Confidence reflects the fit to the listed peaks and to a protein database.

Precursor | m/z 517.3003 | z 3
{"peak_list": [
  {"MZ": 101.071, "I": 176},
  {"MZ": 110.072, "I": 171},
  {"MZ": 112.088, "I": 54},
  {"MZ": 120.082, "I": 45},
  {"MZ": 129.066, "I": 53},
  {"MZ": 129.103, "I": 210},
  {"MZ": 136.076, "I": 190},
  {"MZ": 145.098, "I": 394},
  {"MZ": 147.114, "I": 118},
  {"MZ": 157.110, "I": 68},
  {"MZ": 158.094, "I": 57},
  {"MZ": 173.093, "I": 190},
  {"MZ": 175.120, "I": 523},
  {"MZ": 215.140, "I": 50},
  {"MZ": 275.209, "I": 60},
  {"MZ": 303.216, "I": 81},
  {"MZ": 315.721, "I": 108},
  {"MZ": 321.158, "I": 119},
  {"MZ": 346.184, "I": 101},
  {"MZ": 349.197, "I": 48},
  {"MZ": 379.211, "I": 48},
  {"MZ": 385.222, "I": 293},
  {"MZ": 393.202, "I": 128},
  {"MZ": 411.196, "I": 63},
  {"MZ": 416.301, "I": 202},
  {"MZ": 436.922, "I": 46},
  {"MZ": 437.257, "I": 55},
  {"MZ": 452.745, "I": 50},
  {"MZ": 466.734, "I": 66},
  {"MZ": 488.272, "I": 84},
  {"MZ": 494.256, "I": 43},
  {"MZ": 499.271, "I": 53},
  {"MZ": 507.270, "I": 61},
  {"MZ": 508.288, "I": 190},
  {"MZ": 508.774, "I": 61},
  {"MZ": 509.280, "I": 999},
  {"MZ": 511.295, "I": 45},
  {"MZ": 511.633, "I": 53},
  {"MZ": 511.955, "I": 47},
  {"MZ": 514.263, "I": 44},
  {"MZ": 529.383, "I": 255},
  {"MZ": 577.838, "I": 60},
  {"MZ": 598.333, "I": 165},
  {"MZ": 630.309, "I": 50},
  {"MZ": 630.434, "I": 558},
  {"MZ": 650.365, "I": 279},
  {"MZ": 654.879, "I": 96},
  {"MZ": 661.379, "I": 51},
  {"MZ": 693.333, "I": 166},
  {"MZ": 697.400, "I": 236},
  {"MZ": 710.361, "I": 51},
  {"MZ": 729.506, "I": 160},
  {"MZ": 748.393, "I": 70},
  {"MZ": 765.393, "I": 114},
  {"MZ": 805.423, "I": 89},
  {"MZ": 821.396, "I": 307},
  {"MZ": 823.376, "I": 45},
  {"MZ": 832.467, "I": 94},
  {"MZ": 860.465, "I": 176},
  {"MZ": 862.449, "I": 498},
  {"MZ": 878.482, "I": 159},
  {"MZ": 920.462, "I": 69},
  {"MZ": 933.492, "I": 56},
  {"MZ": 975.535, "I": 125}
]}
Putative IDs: {"GAIHQGEQVTLIKR": "99%"}
Modified residues: none | Formula: C67H116N22O20 | Calculated mass: 1548.8736 Da | Mass error: +3.5 ppm | Share of listed intensity explained: 36% | Bonds covered: 11 of 13 | Protein match: Large ribosomal subunit assembly factor BipA (bipA, A0A8S0W8M9) | Species: Acididesulfobacillus acetoxydans | Measured neutral mass: 1548.879 Da | Order not shown by the fragments: G1-A2, G6-E7
Assignments: 175.120 = y1+ | 303.216 = y2+ | 416.301 = y3+ | 529.383 = y4+ | 630.434 = y5+ | 315.721 = y5++ | 729.506 = y6+ | 654.879 = y11++ | 436.922 = y11+++ | 129.066 = b2+ | 379.211 = b4+ | 507.270 = b5+ | 693.333 = b7+ | 821.396 = b8+ | 920.462 = b9+ | 157.110 = y1-H2O+ | 158.094 = y1-NH3+ | 577.838 = y10-NH3++ | 101.071 = a2+ | 511.295 = prec-H2O+++ | 110.072 = immonium H | 112.088 = immonium R-NH3 | 511.633 = prec-H2O+++ M+1
Probable second peptide in the scan: RLDNVVYR, 2+, precursor 517.79. Ions: 385.222 = b3+ | 437.257 = y3+ | 598.333 = b5+ | 650.365 = y5+ | 697.400 = b6+ | 765.393 = y6+ | 860.465 = b7+ | 878.482 = y7+

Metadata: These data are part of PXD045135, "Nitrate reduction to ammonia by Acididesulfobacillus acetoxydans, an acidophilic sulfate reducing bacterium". Source species: Acididesulfobacillus acetoxydans. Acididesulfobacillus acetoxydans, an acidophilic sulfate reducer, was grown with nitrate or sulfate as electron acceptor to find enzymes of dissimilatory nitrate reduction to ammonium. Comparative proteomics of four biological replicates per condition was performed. Conditions of this sample: strain: DSM 29876; material: cells; medium: anoxic basal medium with glycerol and yeast extract; time: mid-exponential phase; treatment: nitrate as electron acceptor (20 mM nitrate). The protein sample was treated with trypsin for digestion. Recorded with HCD fragmentation (instrument: Orbitrap Exploris 480).